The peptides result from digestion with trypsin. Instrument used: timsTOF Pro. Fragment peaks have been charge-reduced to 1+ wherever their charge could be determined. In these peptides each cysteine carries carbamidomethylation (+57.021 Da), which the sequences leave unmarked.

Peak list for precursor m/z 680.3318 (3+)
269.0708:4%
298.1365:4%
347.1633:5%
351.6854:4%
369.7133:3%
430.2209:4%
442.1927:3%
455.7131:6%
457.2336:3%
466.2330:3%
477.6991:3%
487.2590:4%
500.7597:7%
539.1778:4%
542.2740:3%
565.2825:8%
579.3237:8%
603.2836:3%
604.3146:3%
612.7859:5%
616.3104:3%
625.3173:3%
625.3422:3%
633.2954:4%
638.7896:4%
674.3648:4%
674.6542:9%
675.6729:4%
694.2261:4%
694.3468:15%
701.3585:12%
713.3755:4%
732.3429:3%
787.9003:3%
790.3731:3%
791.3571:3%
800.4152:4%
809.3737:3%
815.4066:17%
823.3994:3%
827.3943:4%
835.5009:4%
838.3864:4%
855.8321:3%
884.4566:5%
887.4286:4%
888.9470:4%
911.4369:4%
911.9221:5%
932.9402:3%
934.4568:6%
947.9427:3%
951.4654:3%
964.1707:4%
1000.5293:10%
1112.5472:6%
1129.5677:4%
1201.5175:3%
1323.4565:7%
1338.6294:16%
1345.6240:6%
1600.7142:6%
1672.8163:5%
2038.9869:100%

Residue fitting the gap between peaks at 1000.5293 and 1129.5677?
Between the peaks lies a gap of 129.0384, matching glutamate (E), for which the residue mass is 129.0426.

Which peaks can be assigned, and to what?
604.3146 y5, 701.3585 y6 +P, 815.4066 y7 +N, 1000.5293 y9 +GK, 500.7597 y9^2+, 1129.5677 y10 +E, 565.2825 y10^2+, 1345.6240 y12 +N[+0.9840]T, 1672.8163 y15 +VLD, 887.4286 y16^2+ +T, 951.4654 y17^2+ +Q, 466.2330 b4, 579.3237 b5 +L, 694.3468 b6 +D, 809.3737 b7 +N[+0.9840], 455.7131 b8^2+ +T, 612.7859 b11^2+ +EGK, 1338.6294 b12 +N, 911.4369 b16^2+, 1112.5472 y10-NH3, 791.3571 b7-H2O, 674.6542 prec-NH3^3+, 298.1365 PAE internal

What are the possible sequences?
#1 HQTVLDN[+0.9840]TEGKNPAEWAK [0.98]

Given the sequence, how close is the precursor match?
Error -1.0 ppm vs. calculated m/z 680.3325.